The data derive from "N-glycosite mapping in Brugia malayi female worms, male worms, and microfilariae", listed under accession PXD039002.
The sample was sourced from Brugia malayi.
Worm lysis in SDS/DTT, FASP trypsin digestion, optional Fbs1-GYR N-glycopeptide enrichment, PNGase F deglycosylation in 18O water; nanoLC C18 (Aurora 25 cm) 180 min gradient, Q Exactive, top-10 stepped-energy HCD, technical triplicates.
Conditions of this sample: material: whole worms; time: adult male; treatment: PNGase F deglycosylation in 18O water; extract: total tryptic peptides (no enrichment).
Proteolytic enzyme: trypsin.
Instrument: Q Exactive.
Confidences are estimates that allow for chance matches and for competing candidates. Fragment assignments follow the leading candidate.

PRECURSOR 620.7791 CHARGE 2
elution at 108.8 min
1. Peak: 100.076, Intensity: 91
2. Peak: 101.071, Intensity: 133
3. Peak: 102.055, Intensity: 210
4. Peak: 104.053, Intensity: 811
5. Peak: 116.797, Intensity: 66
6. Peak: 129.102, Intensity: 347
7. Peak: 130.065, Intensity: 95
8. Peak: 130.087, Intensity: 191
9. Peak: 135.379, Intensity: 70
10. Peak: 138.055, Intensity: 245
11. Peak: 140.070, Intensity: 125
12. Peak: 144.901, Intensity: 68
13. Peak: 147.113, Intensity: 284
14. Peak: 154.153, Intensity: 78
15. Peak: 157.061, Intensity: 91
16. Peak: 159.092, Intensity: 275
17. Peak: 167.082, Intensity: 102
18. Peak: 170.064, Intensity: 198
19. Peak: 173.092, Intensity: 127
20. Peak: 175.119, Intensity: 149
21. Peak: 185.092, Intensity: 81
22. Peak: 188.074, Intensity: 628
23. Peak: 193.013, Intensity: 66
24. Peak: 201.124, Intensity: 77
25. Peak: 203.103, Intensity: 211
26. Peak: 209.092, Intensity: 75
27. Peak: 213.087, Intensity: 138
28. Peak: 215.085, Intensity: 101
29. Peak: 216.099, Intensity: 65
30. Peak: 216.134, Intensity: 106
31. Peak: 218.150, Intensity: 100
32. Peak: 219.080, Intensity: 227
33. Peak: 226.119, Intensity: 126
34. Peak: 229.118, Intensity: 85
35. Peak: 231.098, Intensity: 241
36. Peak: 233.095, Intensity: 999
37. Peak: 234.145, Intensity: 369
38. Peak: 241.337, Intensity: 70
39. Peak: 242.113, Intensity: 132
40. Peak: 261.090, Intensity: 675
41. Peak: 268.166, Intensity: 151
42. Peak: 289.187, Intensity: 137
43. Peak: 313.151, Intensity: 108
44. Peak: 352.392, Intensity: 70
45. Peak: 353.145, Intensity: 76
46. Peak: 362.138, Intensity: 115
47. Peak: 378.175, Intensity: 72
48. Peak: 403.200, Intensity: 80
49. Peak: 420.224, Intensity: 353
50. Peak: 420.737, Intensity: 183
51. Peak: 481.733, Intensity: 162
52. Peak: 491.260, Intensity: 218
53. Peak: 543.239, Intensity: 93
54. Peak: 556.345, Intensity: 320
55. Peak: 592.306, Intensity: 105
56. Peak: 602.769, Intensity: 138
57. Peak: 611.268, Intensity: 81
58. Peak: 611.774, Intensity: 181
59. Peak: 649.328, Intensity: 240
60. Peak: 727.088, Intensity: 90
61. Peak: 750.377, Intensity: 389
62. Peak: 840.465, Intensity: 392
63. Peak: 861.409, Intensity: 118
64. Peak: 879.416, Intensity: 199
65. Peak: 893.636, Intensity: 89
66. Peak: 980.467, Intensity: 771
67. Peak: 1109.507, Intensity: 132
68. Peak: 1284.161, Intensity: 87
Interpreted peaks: 147.11 y1 +K | 234.15 y2 +S | 420.22 y3 +W | 491.26 y4 +A | 592.31 y5 +T | 649.33 y6 +G | 750.38 y7 +T | 879.42 y8 +E | 980.47 y9 +T | 1109.51 y10 +E | 261.09 b2 +ME | 362.14 b3 +T | 129.10 y1-H2O | 130.09 y1-NH3 | 216.13 y2-H2O | 403.20 y3-NH3 | 861.41 y8-H2O | 481.73 y9-H2O++ | 233.10 a2 | 611.77 precursor-H2O++ | 173.09 internal TA | 203.10 internal ET-CO | 213.09 internal ET-H2O | 231.10 internal ET | 102.06 imm E | 104.05 imm M | 159.09 imm W
Sequence: METETGTAWSK - 99%
Molecular formula: C52H81N13O20S | Calculated monoisotopic mass: 1239.5442 Da | Matched intensity: 60% | Bond coverage: 10 of 10 | Source protein: Bm6544 (Bm6544, A0A0I9N4S2) | Position in protein: 545-555 | Species: Brugia malayi | Precursor neutral mass: 1239.544 Da | Order not shown by the fragments: none